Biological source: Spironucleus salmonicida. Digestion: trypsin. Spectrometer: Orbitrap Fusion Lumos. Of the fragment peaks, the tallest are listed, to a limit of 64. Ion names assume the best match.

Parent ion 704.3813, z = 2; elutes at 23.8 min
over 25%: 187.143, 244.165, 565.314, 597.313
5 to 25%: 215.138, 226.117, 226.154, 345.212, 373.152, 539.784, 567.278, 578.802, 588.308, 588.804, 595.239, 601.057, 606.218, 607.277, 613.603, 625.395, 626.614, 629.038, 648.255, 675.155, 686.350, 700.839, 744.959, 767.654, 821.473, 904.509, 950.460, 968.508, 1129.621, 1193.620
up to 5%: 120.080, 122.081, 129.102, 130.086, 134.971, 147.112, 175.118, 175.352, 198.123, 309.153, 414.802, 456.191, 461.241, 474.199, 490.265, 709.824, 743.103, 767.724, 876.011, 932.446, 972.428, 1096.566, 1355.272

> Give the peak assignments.
y1 +K at 147.112; y2 +P at 244.165; y3 +T at 345.212; y7 at 821.473; y8 +M(ox) at 968.508; y9 +Q at 1096.566; y10 +P at 1193.620; y10²⁺ at 597.313; b2 +TL at 215.138; y1-H2O at 129.102; y1-NH3 at 130.086; y2-H2O at 226.154; y4-H2O at 490.265; y8-CH4SO at 904.509; y9-H2O²⁺ at 539.784; y10-CH4SO at 1129.621; y10-CH4SO²⁺ at 565.314; y10-H2O²⁺ at 588.308; y10-NH3²⁺ at 588.804; a2 at 187.143; int(PQ-CO) at 198.123; int(PQ) at 226.117; int(PQM(ox)) at 373.152; int(M(ox)TVI) at 461.241; int(PQM(ox)T) at 474.199; int(PQM(ox)TVI) at 686.350

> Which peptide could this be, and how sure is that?
TLPQM(ox)TVIYTPK
Match confidence: 99%
Runners-up: none in contention